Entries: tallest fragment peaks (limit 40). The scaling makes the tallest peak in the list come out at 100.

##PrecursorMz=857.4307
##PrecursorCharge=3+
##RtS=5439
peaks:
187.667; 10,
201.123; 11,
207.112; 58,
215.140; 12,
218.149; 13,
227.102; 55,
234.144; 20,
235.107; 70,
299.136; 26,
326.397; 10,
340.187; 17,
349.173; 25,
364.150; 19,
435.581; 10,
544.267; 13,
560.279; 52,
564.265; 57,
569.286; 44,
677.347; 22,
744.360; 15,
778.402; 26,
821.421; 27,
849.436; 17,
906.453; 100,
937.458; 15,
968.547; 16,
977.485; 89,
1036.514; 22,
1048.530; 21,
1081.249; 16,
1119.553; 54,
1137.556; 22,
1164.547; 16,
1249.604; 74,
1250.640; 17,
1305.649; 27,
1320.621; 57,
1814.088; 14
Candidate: VTFKDMVSQTIAGGSAAGATIGGTN[Deamidated]SK [0.98]
Modified residues: deamidation on N25
Calculated mass: 2569.2694 Da
Precursor mass error: +0.3 ppm
Share of listed intensity explained: 65%
Backbone bonds with an ion: 15 of 26
Taxon: Bacillus subtilis
Annotation:
906.453 y10
977.485 y11
1249.604 y15
1320.621 y16
564.265 y6
1119.553 b10-H2O
560.279 b10-H2O++
569.286 b10++
821.421 b7
778.402 y8
349.173 y3
1036.514 b9
1137.556 b10
677.347 y7
1048.530 y12
234.144 y2
849.436 y9
1250.640 b11
215.140 internal TI
201.123 b2

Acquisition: The study's record names Escherichia coli and Bacillus subtilis subsp. subtilis 6051-HGW. Experimental condition: strain: ATCC 6051; material: cells; medium: Bacillus minimal medium with glucose; treatment: glucose-2-13C labeling; dose: 0% 13C2 glucose (natural abundance). The proteins were cleaved with trypsin. Fragmentation: HCD; instrument: Q Exactive Plus.